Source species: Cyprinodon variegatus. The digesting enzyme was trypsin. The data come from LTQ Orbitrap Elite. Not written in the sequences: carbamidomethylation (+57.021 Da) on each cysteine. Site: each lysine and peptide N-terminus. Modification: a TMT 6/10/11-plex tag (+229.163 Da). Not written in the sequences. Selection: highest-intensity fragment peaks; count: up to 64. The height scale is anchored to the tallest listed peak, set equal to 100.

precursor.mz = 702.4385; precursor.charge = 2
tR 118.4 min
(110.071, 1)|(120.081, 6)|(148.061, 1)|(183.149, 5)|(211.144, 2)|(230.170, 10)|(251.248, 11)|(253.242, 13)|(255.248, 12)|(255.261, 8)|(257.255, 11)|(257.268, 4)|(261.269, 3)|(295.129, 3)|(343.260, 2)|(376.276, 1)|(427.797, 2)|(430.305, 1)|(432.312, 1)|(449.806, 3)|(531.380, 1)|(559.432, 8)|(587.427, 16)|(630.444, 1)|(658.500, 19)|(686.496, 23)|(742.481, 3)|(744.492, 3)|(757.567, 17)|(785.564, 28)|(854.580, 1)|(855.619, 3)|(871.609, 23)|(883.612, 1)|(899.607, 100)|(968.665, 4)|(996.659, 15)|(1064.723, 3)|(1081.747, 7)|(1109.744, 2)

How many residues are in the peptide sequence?
Peptide length = 8 residues.

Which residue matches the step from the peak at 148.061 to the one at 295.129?
The peaks are 147.068 apart, matching phenylalanine (F) with residue mass 147.068.

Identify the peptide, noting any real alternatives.
KVVNPLFE
Reliability: 0.99

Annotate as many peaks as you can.
120.081 [imm F] | 148.061 [y1] | 183.149 [int. PL-28] | 211.144 [int. PL] | 230.170 [tag ion] | 295.129 [y2] | 559.432 [a1] | 587.427 [b1] | 658.500 [a2] | 686.496 [b2] | 757.567 [a3] | 785.564 [b3] | 871.609 [a4] | 899.607 [b4] | 968.665 [a5] | 996.659 [b5] | 1081.747 [a6] | 1109.744 [b6]

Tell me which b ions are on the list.
b1, b2, b3, b4, b5 and b6.

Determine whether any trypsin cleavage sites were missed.
n = 1; after K1.